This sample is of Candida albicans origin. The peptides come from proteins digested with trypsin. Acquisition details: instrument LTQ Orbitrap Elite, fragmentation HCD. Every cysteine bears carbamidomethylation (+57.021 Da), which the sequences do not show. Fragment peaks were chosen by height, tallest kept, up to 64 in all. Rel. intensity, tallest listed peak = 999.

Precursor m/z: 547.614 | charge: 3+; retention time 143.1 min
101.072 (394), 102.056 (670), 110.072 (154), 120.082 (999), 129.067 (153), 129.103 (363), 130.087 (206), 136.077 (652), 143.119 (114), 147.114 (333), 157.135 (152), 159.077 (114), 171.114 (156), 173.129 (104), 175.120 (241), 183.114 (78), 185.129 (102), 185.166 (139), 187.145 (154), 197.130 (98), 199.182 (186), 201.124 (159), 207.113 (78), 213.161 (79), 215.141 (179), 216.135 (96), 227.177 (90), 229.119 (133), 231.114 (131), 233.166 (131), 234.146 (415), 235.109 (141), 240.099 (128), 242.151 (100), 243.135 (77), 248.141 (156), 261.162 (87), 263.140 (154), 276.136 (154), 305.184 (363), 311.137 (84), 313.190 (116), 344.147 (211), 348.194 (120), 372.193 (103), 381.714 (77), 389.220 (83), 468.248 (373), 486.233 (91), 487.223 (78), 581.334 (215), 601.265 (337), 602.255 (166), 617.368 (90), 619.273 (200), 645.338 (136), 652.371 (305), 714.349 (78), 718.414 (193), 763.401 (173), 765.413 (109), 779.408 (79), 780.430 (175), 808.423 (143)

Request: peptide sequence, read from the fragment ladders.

For precursor m/z 547.614 and charge 3+: neutral mass 1639.820 Da.

With water plus a proton (19.018) as the starting point, the y ladder from the C-terminus reads:
y1 147.114: +128.096 = K
y2 234.146: +87.032 = S
y3 305.184: +71.038 = A
y4 468.248: +163.064 = Y
y5 581.334: +113.086 = L/I
y6 652.371: +71.037 = A
y7 780.430: +128.059 = Q
Between the last y ion and the whole peptide (MH+): 860.40 = a stretch that the mass alone does not identify

The b-ion series, read from the N-terminus, with a start of 1.007 (one proton):
b2 276.136: +275.129 = a gap, perhaps F + Q, or K + M(+15.99)
b3 389.220: +113.084 = L/I
b5 619.273: +230.053 = maybe D + D

b 619.273 plus y 780.430 differs from the neutral mass plus two protons by 242.13 = a gap, perhaps E + L/I, or K + N

Reading, N- to C-terminus: [275.129 Da]L[230.053 Da][242.13 Da]QALYASK (unresolved stretches are given as masses). Any L could be I.

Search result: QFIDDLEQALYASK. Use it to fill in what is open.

275.129 Da is QF, whose residues add up to 275.127.
230.053 Da is DD, whose residues add up to 230.054.
242.13 Da is LE, whose residues add up to 242.127.
The whole peptide comes to 1639.809 Da, against 1639.820 measured.

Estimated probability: 99%
Fragment annotation: 120.082 -> Imm-F; 102.056 -> Imm-E; 136.077 -> Imm-Y; 234.146 -> y2+; 101.072 -> a1+; 468.248 -> y4+; 129.103 -> y1-H2O+; 305.184 -> y3+; 601.265 -> b5-H2O+; 147.114 -> y1+; 652.371 -> y6+; 581.334 -> y5+; 344.147 -> int. IDD; 130.087 -> y1-NH3+; 619.273 -> b5+; 215.141 -> int. LE-CO; 780.430 -> y7+; 763.401 -> y7-NH3+; 602.255 -> b5-NH3+; 201.124 -> int. ID-CO; 248.141 -> a2+; 276.136 -> b2+; 157.135 -> int. AL-CO; 235.109 -> int. YA; 229.119 -> int. ID; 233.166 -> int. FI-CO; 348.194 -> int. ALY; 313.190 -> int. QAL; 159.077 -> int. AS; 372.193 -> b3-NH3+; 185.129 -> int. AL; 216.135 -> y2-H2O+; 486.233 -> b4-H2O+; 261.162 -> int. FI; 389.220 -> b3+; 487.223 -> b4-NH3+; 207.113 -> int. YA-CO; 714.349 -> b6-H2O+; 381.714 -> y7-H2O++; 243.135 -> int. LE